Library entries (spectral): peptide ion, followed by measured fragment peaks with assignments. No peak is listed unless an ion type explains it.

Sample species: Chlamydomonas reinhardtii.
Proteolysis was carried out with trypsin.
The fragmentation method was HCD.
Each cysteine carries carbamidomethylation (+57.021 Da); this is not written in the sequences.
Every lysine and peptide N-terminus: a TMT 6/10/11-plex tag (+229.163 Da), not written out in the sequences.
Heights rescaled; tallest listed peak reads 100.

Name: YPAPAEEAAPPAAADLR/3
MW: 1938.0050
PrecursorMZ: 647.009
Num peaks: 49
141.102 10 PA-CO internal
158.092 2 y1-NH3
169.097 17 PA internal
175.118 11 y1
195.112 3 PP internal
201.086 3 AE internal
230.169 11 tag ion
240.133 5 APA internal
241.081 7 EE-H2O internal
259.092 12 EE internal
266.149 4 PAP internal
271.176 3 y2-NH3
288.202 72 y2
298.139 25 PAE internal
311.170 2 PAAA internal
312.118 2 AEE-H2O internal
330.128 3 AEE internal
337.186 6 PAPA internal
357.199 12 y7^2
365.237 5 a1
393.232 26 b1
405.726 16 y8^2
408.223 4 PPAAA internal
426.197 8 PAAAD internal
427.181 12 PAEE internal
466.229 2 PAPAE internal
490.285 6 b2
498.218 2 PAEEA internal
523.249 16 PPAAAD internal
533.327 8 a3
545.302 8 y5
561.322 100 b3
595.270 2 PAPAEE internal
616.339 13 y6
701.416 7 a5
713.392 36 y7
729.411 45 b5
792.435 4 y8-H2O
793.419 5 y8-NH3
810.444 70 y8
830.460 4 a6
858.453 38 b6
881.481 11 y9
952.518 6 y10
959.502 3 a7
987.495 15 b7
1030.538 2 a8
1058.532 9 b8
1129.569 4 b9
Match probability: 99%

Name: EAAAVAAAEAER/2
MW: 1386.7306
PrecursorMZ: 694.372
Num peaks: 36
112.087 8 imm. R-NH3
115.086 5 AA-CO internal
143.081 4 AA internal
158.092 17 y1-NH3
173.092 4 AE-CO internal
175.118 100 y1
201.086 18 AE internal
214.118 6 AAA internal
230.169 77 tag ion
272.123 13 AAE internal
287.134 6 y2-NH3
313.186 6 AAAV internal
331.216 31 a1
343.160 5 AAAE internal
358.171 13 y3-NH3
359.212 58 b1
375.197 36 y3
402.253 14 a2
430.249 23 b2
473.290 5 a3
501.286 44 b3
504.239 4 y4
558.248 4 y5-NH3
572.322 63 b4
646.315 7 y6
671.390 55 b5
717.347 24 y7
742.428 55 b6
813.463 37 b7
816.418 16 y8
884.499 17 b8
887.453 30 y9
958.491 32 y10
1013.544 17 b9
1029.529 60 y11
1213.615 6 b11
Match probability: 99%

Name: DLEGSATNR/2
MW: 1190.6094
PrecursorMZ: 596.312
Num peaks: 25
112.087 29 imm. R-NH3
158.092 36 y1-NH3
175.118 86 y1
216.097 9 TN internal
230.169 95 tag ion
272.134 23 y2-NH3
289.161 8 y2
345.195 72 b1
373.181 11 y3-NH3
430.285 21 a2
458.278 31 b2
461.245 15 y4
559.325 9 a3
587.795 34 parent-NH3^2
605.297 44 y6
644.344 30 b4
703.380 23 a5
713.364 28 b5-H2O
731.373 69 b5
734.340 20 y7
774.416 20 a6
784.402 6 b6-H2O
802.411 44 b6
847.423 100 y8
903.461 8 b7
Match probability: 99%